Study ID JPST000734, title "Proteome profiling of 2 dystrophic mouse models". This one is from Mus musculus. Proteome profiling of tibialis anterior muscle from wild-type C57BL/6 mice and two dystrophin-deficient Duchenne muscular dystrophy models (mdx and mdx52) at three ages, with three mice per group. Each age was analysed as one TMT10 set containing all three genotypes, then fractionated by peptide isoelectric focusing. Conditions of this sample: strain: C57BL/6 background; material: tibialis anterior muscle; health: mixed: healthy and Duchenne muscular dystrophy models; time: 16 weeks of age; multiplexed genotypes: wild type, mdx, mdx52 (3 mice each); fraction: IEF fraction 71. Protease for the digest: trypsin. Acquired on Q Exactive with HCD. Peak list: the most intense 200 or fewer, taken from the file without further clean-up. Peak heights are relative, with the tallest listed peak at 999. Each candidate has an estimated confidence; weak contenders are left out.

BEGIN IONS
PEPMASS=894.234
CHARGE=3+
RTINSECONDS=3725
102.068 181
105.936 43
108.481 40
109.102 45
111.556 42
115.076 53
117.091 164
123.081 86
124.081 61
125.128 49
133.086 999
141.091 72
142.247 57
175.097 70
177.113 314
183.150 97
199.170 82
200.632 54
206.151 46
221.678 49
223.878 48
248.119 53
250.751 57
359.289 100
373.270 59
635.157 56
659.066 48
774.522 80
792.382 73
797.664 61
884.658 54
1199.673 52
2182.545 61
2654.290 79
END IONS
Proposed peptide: no reliable match
Neutral mass: 2679.680 Da